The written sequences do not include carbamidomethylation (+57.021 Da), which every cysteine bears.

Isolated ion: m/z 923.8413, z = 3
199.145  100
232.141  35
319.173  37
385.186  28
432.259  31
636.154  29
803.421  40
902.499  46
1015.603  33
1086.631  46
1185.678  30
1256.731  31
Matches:
#1 VVMTALGLADGDEKLAVALVEEIISGR [probable]
PTMs: none; Chemical formula: C121H209N31O40S; Theoretical neutral mass: 2768.4994 Da; Precursor error: +1.0 ppm; Backbone bonds with an ion: 9 of 26; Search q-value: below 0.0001; Observed mass: 2768.502 Da; Order taken from the database: M3-L15, A18-L19, E21-I23, G26-R27
Peak identities:
m/z 199.15: b_2
m/z 232.14: y_2
m/z 319.17: y_3
m/z 432.26: y_4
m/z 803.42: y_7
m/z 902.50: y_8
m/z 1086.63: y_10
m/z 1185.68: y_11
m/z 1256.73: y_12

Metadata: Sample species: Microbacterium sp. Conditions of this sample: strain: HG3. Proteolysis was carried out with trypsin. The spectra were recorded on Q Exactive HF.